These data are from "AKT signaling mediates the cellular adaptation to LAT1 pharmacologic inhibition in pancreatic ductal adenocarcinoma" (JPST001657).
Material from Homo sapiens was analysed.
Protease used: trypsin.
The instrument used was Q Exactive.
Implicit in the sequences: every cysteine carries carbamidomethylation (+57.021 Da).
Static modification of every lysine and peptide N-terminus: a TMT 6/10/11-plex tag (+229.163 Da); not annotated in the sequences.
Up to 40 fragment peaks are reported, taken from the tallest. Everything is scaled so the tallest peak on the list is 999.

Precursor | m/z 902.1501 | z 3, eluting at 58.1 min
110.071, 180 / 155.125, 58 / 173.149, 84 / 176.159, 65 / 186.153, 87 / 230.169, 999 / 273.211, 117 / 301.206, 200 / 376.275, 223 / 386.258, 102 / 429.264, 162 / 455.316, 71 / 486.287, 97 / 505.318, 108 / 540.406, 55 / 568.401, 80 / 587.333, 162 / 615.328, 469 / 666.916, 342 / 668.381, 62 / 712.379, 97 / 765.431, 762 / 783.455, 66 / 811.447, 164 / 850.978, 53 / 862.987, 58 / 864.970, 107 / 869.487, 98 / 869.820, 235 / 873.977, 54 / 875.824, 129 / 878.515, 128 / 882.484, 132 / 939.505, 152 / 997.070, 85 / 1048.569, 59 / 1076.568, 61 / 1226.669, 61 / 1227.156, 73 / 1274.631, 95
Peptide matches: {"AQGEPVAGHES[+79.9663]PKIPYEK": "99%"}
Mass error: +1.6 ppm | Bonds covered: 15 of 17 | From protein: Protein transport protein Sec31A (SEC31A, O94979) | Neutral mass: 2703.428 Da
Fragment ions:
110.071, 180 <imm H> / 155.125, 58 <none> / 173.149, 84 <none> / 176.159, 65 <none> / 186.153, 87 <none> / 230.169, 999 <whole tag> / 273.211, 117 <a1> / 301.206, 200 <b1> / 376.275, 223 <y1> / 386.258, 102 <none> / 429.264, 162 <b2> / 455.316, 71 <int. PK> / 486.287, 97 <b3> / 505.318, 108 <y2> / 540.406, 55 <none> / 568.401, 80 <int. PKI> / 587.333, 162 <a4> / 615.328, 469 <b4> / 666.916, 342 <y7 2+> / 668.381, 62 <y3> / 712.379, 97 <b5> / 765.431, 762 <y4> / 783.455, 66 <a6> / 811.447, 164 <b6> / 850.978, 53 <none> / 862.987, 58 <y11-H3PO4 2+> / 864.970, 107 <b13-H3PO4 2+> / 869.487, 98 <p-H3PO4 3+> / 869.820, 235 <p-H3PO4 3+ iso1> / 873.977, 54 <none> / 875.824, 129 <none> / 878.515, 128 <y5> / 882.484, 132 <b7> / 939.505, 152 <b8> / 997.070, 85 <none> / 1048.569, 59 <a9> / 1076.568, 61 <b9> / 1226.669, 61 <none> / 1227.156, 73 <none> / 1274.631, 95 <b11-H3PO4>